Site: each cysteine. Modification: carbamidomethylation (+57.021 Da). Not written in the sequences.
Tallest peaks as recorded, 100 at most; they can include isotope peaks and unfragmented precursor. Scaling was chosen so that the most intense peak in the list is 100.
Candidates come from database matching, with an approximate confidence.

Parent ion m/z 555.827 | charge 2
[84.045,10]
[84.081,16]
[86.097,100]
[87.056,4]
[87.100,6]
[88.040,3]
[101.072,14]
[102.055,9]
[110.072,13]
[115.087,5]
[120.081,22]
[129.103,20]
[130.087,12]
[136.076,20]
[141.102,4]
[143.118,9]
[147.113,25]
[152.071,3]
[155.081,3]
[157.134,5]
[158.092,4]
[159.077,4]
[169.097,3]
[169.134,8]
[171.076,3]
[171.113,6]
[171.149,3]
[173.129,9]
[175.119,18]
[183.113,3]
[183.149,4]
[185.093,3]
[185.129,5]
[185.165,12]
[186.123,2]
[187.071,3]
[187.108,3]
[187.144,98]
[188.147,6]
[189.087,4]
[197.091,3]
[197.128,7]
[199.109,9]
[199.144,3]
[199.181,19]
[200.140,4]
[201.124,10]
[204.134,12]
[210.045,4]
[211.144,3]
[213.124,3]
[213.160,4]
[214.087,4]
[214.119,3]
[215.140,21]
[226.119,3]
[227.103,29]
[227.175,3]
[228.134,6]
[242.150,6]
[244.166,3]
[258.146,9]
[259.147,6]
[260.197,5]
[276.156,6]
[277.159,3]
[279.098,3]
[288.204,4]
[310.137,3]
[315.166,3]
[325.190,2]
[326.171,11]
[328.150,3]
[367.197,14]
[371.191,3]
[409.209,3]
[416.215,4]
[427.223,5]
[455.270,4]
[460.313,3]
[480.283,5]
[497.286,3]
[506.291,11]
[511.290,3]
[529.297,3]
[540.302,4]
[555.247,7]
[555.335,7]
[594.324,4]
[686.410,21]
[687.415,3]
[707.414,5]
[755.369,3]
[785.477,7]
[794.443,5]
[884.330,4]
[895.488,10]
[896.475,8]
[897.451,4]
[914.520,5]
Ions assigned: 84.045 is imm E-H2O; 84.081 is imm K-NH3; 86.097 is imm L/I; 87.100 is imm L/I+i; 102.055 is imm E; 129.103 is y1-H2O; 130.087 is y1-NH3; 147.113 is y1; 169.134 is a2; 197.128 is b2; 260.197 is y2; 310.137 is internal-PET-H2O; 326.171 is b3; 328.150 is internal-PET; 460.313 is y4; 497.286 is y9-H2O²⁺; 506.291 is y9²⁺; 540.302 is internal-PETVL; 686.410 is y6; 687.415 is y6+i; 785.477 is y7; 914.520 is y8
Possible sequences:
1. VPQ[Deamidated]VPETVLK (confidence 0.99)
Calculated monoisotopic mass: 1109.6332 Da
Explained intensity: 33%
Backbone bonds with an ion: 7 of 9
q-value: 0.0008
From protein: Large ribosomal subunit protein uL30 (rpl-7, O01802)
Residues: 7-16
Protein's organism: Caenorhabditis elegans
Precursor neutral mass: 1109.639 Da

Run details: Species listed for the study: Caenorhabditis elegans and Homo sapiens. Cleaved with trypsin. Which instrument and fragmentation? Q Exactive HF and HCD.